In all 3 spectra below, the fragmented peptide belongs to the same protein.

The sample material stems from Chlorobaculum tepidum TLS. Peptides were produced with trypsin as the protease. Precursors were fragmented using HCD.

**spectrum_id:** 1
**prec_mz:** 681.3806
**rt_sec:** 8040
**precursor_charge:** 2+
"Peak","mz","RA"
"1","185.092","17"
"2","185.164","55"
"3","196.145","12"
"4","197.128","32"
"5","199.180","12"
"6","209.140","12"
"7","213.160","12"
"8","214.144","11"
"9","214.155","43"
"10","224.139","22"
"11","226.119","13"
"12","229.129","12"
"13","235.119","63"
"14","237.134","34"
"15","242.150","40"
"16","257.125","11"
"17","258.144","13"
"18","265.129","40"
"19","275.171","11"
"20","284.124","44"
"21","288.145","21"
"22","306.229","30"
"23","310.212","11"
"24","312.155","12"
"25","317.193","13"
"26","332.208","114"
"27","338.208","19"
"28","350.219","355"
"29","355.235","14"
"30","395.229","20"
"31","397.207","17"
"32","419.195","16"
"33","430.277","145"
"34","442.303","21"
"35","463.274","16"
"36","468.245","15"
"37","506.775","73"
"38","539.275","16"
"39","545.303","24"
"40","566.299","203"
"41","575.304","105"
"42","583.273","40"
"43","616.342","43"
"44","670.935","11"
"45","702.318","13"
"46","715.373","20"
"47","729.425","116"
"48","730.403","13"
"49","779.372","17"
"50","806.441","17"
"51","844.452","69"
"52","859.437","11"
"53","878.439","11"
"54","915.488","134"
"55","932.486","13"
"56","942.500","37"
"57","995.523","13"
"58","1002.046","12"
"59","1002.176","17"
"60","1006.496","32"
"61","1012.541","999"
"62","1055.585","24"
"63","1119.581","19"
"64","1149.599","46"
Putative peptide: LVHPADIADIAAR
Confidence in the match: 0.99
Peak identities:
185.164,a2
209.140,internal-VH-CO
213.160,b2
229.129,y2-NH3
235.119,internal-HP
237.134,internal-VH
284.124,internal-PAD
317.193,y3
332.208,b3-H2O
350.219,b3
397.207,internal-PADI
430.277,y4
468.245,internal-PADIA
506.775,y10^2+
545.303,y5
566.299,y11-H2O^2+
575.304,y11^2+
583.273,internal-PADIAD
616.342,y6
729.425,y7
844.452,y8
915.488,y9
932.486,b9
995.523,y10-NH3
1012.541,y10
1149.599,y11

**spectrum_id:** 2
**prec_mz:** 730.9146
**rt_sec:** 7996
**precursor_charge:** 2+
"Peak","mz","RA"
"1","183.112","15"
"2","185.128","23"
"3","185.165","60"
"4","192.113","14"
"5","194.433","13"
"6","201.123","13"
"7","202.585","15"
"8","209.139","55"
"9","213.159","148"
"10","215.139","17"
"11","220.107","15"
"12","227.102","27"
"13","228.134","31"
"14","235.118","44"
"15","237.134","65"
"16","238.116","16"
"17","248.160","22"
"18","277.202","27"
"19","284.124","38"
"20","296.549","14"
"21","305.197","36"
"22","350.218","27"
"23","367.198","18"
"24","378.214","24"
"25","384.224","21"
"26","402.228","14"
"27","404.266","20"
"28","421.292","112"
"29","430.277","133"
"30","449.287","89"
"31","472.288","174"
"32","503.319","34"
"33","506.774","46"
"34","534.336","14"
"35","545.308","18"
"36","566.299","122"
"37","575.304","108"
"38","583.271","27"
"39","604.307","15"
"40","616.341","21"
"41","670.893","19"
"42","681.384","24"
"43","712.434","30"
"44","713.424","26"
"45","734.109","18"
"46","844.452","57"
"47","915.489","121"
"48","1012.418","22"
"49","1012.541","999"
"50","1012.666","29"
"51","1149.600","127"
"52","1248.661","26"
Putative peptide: VLVHPADIADIAAR
Confidence in the match: 0.99
Peak identities:
185.128,internal-IA
185.165,a2
209.139,internal-VH-CO
213.159,b2
235.118,internal-HP
237.134,internal-VH
284.124,internal-PAD
350.218,internal-LVH
421.292,a4
430.277,y4
449.287,b4
506.774,y10^2+
545.308,y5
566.299,y11-H2O^2+
575.304,y11^2+
583.271,internal-PADIAD
616.341,y6
681.384,y13^2+
844.452,y8
915.489,y9
1012.541,y10
1149.600,y11
1248.661,y12

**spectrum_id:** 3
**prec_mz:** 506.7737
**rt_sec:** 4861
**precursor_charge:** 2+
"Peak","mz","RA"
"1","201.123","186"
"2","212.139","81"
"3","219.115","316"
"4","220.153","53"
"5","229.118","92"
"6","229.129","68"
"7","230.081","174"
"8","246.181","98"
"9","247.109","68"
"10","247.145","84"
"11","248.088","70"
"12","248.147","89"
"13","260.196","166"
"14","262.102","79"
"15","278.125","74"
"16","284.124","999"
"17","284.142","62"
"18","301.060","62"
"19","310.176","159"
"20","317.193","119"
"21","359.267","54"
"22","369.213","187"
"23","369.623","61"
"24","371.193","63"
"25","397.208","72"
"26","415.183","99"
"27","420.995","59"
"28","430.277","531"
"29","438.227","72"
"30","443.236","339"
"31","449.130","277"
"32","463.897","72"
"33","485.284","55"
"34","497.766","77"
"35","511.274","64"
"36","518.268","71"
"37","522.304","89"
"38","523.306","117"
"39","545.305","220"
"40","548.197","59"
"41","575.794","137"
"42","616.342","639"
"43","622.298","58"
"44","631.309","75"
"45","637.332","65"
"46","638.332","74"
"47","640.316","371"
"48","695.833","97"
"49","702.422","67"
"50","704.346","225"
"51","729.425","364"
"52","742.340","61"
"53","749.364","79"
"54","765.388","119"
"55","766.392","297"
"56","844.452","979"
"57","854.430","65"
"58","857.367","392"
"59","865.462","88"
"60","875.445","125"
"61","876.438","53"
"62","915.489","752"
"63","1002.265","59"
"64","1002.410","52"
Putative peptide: PADIADIAAR
Confidence in the match: 0.99
Peak identities:
201.123,internal-DI-CO
229.118,internal-DI
229.129,y2-NH3
284.124,b3
317.193,y3
369.213,a4
371.193,internal-ADIA
397.208,b4
415.183,internal-DIAD
430.277,y4
497.766,prec-H2O^2+
545.305,y5
616.342,y6
729.425,y7
844.452,y8
915.489,y9

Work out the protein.
NmrA-like domain-containing protein (CT1084, Q8KDG6).

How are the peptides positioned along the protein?
VLVHPADIADIAAR (175-188), LVHPADIADIAAR (176-188), PADIADIAAR (179-188).

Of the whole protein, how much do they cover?
Sequence coverage: 14/295 residues, 5%.